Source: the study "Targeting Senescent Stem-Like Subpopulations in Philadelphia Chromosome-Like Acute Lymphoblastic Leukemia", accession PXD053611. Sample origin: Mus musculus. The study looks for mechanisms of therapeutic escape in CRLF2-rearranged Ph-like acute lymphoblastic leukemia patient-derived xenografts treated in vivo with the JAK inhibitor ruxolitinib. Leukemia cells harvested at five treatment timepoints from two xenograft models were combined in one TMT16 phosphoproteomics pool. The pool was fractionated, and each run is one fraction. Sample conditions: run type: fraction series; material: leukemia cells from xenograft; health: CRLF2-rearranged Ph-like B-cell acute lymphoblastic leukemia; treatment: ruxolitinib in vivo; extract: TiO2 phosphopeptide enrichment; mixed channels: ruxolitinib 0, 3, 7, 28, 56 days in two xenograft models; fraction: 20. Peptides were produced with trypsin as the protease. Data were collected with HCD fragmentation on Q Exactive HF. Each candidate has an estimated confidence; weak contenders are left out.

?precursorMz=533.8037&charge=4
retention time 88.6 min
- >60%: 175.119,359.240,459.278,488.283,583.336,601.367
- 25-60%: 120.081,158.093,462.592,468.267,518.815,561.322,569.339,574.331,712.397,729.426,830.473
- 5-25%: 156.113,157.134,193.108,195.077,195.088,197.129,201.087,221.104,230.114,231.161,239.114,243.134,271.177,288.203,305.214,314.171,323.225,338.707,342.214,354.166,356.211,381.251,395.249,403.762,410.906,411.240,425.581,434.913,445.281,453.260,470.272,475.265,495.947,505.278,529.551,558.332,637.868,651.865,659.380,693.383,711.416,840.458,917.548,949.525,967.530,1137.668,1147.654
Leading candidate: (tmtpro)-RNTIQFTHTQIEAIR, 0.99
Modifications: a TMTpro tag on the N-terminus
Chemical formula: C87[13C]7H155N27[15N]2O27
Theoretical neutral mass: 2131.1823 Da
Organism: Mus musculus
Neutral mass: 2131.186 Da
Assignments: 120.081 imm(F), 158.093 y1-NH3+, 175.119 y1+, 201.087 int(EA), 221.104 int(TH-H2O), 230.114 int(TQ), 231.161 b1++, 239.114 int(TH), 243.134 int(IE), 271.177 y2-NH3+, 288.203 y2+, 305.214 tag ion, 314.171 int(IEA), 338.707 b3++, 342.214 y3-NH3+, 356.211 y6-H2O++, 359.240 y3+, 395.249 b4++, 434.913 b8+++, 459.278 b5++, 470.272 y4-H2O+, 475.265 y8-H2O++, 488.283 y4+, 529.551 precursor-NH3++++, 558.332 b2-NH3+, 574.331 b7-H2O++, 583.336 b7++, 601.367 y5+, 651.865 b8++, 659.380 b3-NH3+, 693.383 b9-H2O++, 711.416 y6-H2O+, 712.397 y6-NH3+, 729.426 y6+, 830.473 y7+, 917.548 b5+, 949.525 y8-H2O+, 967.530 y8+, 1147.654 b7-H2O+